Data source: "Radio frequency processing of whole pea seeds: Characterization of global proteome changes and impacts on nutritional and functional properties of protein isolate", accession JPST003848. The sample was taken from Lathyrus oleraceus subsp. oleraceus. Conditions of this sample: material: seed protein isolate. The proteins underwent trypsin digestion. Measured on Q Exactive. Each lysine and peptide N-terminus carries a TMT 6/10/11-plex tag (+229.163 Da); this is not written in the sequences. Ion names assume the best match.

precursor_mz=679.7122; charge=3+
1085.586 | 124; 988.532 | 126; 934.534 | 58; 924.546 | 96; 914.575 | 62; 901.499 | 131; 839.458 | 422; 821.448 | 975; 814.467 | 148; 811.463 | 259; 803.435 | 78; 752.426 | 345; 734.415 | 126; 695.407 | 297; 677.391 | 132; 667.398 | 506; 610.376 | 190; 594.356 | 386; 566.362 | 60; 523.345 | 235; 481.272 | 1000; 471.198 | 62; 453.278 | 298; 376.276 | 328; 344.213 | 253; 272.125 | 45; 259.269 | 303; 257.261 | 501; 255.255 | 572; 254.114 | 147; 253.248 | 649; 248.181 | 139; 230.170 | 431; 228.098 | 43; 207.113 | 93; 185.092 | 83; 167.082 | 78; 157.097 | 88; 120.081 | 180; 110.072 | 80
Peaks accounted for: 376.276 (y1) | 523.345 (y2) | 610.376 (y3) | 667.398 (y4) | 814.467 (y5) | 901.499 (y6) | 988.532 (y7) | 1085.586 (y8) | 344.213 (b1) | 481.272 (b2) | 594.356 (b3) | 695.407 (b4) | 752.426 (b5) | 839.458 (b6) | 677.391 (b4-H2O) | 734.415 (b5-H2O) | 821.448 (b6-H2O) | 934.534 (b7-H2O) | 453.278 (a2) | 566.362 (a3) | 811.463 (a6) | 157.097 (internal-PS-CO) | 167.082 (internal-PS-H2O) | 185.092 (internal-PS) | 254.114 (internal-PSS-H2O) | 272.125 (internal-PSS) | 110.072 (H immonium) | 120.081 (F immonium) | 230.170 (whole tag)
Suggested sequence: NHLTGSIPSSFGSFK
Reliability: 99%
Chemical formula: C87[13C]8H147N21[15N]2O26
Calculated mass: 2036.1097 Da
Cleavages seen: 14 of 14
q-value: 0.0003
Protein match: Leucine-rich repeat-containing N-terminal plant-type domain-containing protein (KIW84_031780, A0A9D4XRJ8)
Organism: Pisum sativum
Residues the ladder does not order: none